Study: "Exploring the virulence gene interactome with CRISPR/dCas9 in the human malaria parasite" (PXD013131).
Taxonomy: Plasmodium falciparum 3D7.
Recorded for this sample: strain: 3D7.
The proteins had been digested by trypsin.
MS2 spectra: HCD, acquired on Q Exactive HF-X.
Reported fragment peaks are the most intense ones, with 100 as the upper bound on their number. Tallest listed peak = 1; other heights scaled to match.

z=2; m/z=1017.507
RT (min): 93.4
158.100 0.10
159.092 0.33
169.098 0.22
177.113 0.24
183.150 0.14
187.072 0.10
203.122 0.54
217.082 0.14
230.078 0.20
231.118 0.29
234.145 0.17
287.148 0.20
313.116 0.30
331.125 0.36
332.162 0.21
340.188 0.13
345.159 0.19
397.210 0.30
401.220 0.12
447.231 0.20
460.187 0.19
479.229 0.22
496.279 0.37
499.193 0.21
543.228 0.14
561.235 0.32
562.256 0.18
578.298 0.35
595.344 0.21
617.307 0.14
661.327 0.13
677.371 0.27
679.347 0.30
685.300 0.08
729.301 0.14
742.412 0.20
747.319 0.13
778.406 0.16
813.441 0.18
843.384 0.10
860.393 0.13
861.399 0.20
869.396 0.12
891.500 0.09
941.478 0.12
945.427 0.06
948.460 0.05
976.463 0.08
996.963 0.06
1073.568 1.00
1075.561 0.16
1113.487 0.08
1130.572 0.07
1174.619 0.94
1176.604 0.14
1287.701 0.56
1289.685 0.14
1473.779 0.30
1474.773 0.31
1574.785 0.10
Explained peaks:
234.145 y2 +SK
397.210 y3 +Y
496.279 y4 +V
595.344 y5 +V
742.412 y6 +F
813.441 y7 +A
1073.568 y9 +PY
1174.619 y10 +T
1287.701 y11 +I
1473.779 y12 +W
231.118 b2 +MV
345.159 b3 +N
460.187 b4 +D
561.235 b5 +T
747.319 b6 +W
860.393 b7 +I
543.228 b5-H2O
729.301 b6-H2O
843.384 b7-NH3
203.122 a2
217.082 int DT
230.078 int ND
313.116 int NDT-H2O
331.125 int NDT
332.162 int PYA
401.220 int TWI
479.229 int PYAF
578.298 int PYAFV
677.371 int PYAFVV
159.092 immonium W
1474.773 y12 M+1
Peptide: MVNDTWITPYAFVVYSK - 0.99
Modifications: none
Protein: Merozoite surface protein MSA180 (PF3D7_1014100, Q8IJQ4)
Residues: 1288-1304
Measured neutral mass: 2032.999 Da
Order not shown by the fragments: M1-V2, P9-Y10, S16-K17